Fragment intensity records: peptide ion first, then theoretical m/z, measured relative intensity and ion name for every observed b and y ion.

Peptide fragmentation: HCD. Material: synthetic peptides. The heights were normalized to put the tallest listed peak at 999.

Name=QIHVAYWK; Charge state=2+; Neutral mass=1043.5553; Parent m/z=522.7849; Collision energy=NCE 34
|Mass|relative abundance|label|
|:-:|:-:|:-:|
|147.11|406|y1+|
|242.15|103|b2+|
|275.16|138|b5++|
|333.19|865|y2+|
|567.29|999|y4+|
|666.36|196|y5+|
$$$$

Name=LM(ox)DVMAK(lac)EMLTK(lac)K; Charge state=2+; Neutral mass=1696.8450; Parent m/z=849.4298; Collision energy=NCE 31
|Mass|relative abundance|label|
|:-:|:-:|:-:|
|147.11|554|y1+|
|261.13|526|b2+|
|347.23|201|y2+|
|376.15|999|b3+|
|439.21|25|b7++|
|448.28|442|y3+|
|475.22|172|b4+|
|561.36|153|y4+|
|606.26|58|b5+|
|692.40|282|y5+|
|719.37|243|y11++|
|776.38|13|b12++|
|821.44|585|y6+|
|1006.46|21|b8+|
|1021.56|71|y7+|
|1092.60|262|y8+|
|1137.50|12|b9+|
|1223.64|722|y9+|
|1437.73|355|y11+|
$$$$

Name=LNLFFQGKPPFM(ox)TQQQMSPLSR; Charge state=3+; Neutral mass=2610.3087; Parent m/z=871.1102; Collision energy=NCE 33
|Mass|relative abundance|label|
|:-:|:-:|:-:|
|175.12|261|y1+|
|228.13|999|b2+|
|341.22|257|b3+|
|472.29|184|y4+|
|559.32|85|y5+|
|690.36|118|y6+|
|818.42|98|y7+|
|832.40|679|y14++|
|924.96|134|y16++|
|946.48|159|y8+|
|1663.79|289|y14+|
$$$$

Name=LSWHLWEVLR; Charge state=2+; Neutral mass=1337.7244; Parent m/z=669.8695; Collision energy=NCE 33
|Mass|relative abundance|label|
|:-:|:-:|:-:|
|175.12|320|y1+|
|201.12|130|b2+|
|288.20|65|y2+|
|387.27|137|y3+|
|476.77|592|y7++|
|516.31|171|y4+|
|524.26|145|b4+|
|569.81|134|y8++|
|613.33|145|y9++|
|637.35|136|b5+|
|702.39|999|y5+|
|815.48|974|y6+|
|952.54|578|y7+|
|1138.62|104|y8+|
|1225.65|57|y9+|
$$$$

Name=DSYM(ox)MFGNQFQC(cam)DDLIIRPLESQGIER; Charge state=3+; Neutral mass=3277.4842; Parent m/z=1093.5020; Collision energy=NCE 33
|Mass|relative abundance|label|
|:-:|:-:|:-:|
|175.12|988|y1+|
|366.13|273|b3+|
|762.45|999|y13++|
|819.96|717|y14++|
|877.48|208|y15++|
|1028.54|296|y9+|
|1244.62|354|y21++|
|1318.15|296|y22++|
$$$$

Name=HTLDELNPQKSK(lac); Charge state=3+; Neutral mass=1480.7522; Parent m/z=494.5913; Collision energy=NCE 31
|Mass|relative abundance|label|
|:-:|:-:|:-:|
|110.07|93|y1++|
|219.13|313|y1+|
|239.11|63|b2+|
|306.17|999|y2+|
|330.19|99|y5++|
|352.20|28|b3+|
|434.26|74|y3+|
|467.22|77|b4+|
|562.32|40|y4+|
|596.27|241|b5+|
|622.33|5|y10++|
|632.32|6|b11++|
|659.37|240|y5+|
|709.35|66|b6+|
|773.42|24|y6+|
|823.39|42|b7+|
|886.50|4|y7+|
$$$$

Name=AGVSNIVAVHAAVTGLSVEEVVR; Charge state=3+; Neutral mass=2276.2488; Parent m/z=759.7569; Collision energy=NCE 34
|Mass|relative abundance|label|
|:-:|:-:|:-:|
|129.07|62|b2+|
|175.12|412|y1+|
|228.13|232|b3+|
|315.17|147|b4+|
|373.26|57|y3+|
|502.30|138|y4+|
|542.29|54|b6+|
|631.34|184|y5+|
|730.41|140|y6+|
|733.90|95|y14++|
|817.44|388|y7+|
|818.95|57|y16++|
|930.53|145|y8+|
|948.53|999|b10+|
|982.05|100|y19++|
|987.55|380|y9+|
|1019.56|81|b11+|
|1025.57|130|y20++|
|1088.59|465|y10+|
|1090.60|251|b12+|
|1187.66|170|y11+|
|1189.67|68|b13+|
|1258.70|209|y12+|
|1329.74|294|y13+|
|1466.80|150|y14+|
$$$$

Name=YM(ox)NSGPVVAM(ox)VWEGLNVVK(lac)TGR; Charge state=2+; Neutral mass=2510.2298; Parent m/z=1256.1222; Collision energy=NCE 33
|Mass|relative abundance|label|
|:-:|:-:|:-:|
|175.12|130|y1+|
|232.14|147|y2+|
|311.11|270|b2+|
|333.19|280|y3+|
|425.15|122|b3+|
|512.18|95|b4+|
|533.30|452|y4+|
|569.20|51|b5+|
|632.37|325|y5+|
|731.44|139|y6+|
|765.32|70|b7+|
|845.48|303|y7+|
|864.39|68|b8+|
|958.57|91|y8+|
|972.02|38|y17++|
|1015.59|732|y9+|
|1082.46|22|b10+|
|1144.63|480|y10+|
|1330.71|999|y11+|
|1429.78|467|y12+|
|1576.82|182|y13+|
|1647.85|451|y14+|
|1746.92|163|y15+|
|1943.04|60|y17+|
$$$$

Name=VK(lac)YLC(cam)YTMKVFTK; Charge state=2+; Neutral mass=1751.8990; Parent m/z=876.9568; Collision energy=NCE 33
|Mass|relative abundance|label|
|:-:|:-:|:-:|
|147.11|744|y1+|
|248.16|999|y2+|
|300.19|65|b2+|
|377.22|96|y6++|
|395.23|877|y3+|
|463.26|109|b3+|
|494.30|292|y4+|
|509.28|35|y8++|
|1177.57|27|y9+|
|1290.66|122|y10+|
$$$$

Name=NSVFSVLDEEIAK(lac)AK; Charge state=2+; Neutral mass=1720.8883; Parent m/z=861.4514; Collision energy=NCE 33
|Mass|relative abundance|label|
|:-:|:-:|:-:|
|147.11|269|y1+|
|202.08|563|b2+|
|218.15|351|y2+|
|301.15|999|b3+|
|418.27|482|y3+|
|448.22|72|b4+|
|489.30|487|y4+|
|602.39|258|y5+|
|731.43|167|y6+|
|860.47|236|y7+|
|862.43|892|b8+|
|975.50|631|y8+|
|1088.58|854|y9+|
|1187.65|314|y10+|
|1274.68|486|y11+|
|1421.75|512|y12+|
$$$$

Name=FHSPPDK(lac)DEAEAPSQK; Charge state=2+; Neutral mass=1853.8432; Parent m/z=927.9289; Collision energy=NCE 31
|Mass|relative abundance|label|
|:-:|:-:|:-:|
|147.11|641|y1+|
|275.17|164|y2+|
|285.13|926|b2+|
|362.20|212|y3+|
|372.17|999|b3+|
|459.26|563|y4+|
|530.29|186|y5+|
|563.25|152|b9++|
|659.34|122|y6+|
|681.30|200|b6+|
|730.37|340|y7+|
|742.35|33|y13++|
|996.44|56|b8+|
|1174.56|42|y10+|
|1386.64|29|y12+|
|1483.69|136|y13+|
|1570.72|285|y14+|
$$$$